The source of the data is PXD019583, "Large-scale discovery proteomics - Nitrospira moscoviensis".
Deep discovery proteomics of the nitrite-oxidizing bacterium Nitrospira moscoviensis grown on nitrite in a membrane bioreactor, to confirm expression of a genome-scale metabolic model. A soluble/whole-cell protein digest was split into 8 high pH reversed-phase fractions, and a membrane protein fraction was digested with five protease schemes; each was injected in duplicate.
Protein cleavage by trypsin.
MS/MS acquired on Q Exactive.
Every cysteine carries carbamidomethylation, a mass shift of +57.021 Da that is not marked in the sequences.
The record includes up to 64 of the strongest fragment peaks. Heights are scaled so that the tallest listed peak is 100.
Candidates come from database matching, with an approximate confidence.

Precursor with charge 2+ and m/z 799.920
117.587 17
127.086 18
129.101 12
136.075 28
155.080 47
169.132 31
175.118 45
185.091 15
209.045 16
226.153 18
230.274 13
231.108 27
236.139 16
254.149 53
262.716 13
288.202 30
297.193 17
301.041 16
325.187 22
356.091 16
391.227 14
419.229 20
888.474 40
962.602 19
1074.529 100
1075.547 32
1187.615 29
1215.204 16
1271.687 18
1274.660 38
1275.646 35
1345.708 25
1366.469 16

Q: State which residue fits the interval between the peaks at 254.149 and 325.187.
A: A residue mass of 71.037, that of alanine (A), matches the observed gap of 71.038.

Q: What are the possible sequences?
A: GPVASIGESGEVVELR - near certain

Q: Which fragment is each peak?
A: 175.118 (y1), 288.202 (y2), 888.474 (y8), 1074.529 (y10), 1187.615 (y11), 1274.660 (y12), 1345.708 (y13), 155.080 (b2), 254.149 (b3), 325.187 (b4), 236.139 (b3-18), 127.086 (a2), 226.153 (a3), 297.193 (a4)

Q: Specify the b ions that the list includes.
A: b2, b3 and b4.

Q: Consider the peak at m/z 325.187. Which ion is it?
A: Identity of m/z 325.187: b4 - the first 4 residues (GPVA), charge 1+.

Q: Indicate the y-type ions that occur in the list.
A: y1, y2, y8, y10, y11, y12 and y13.

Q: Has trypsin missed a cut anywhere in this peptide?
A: There are none.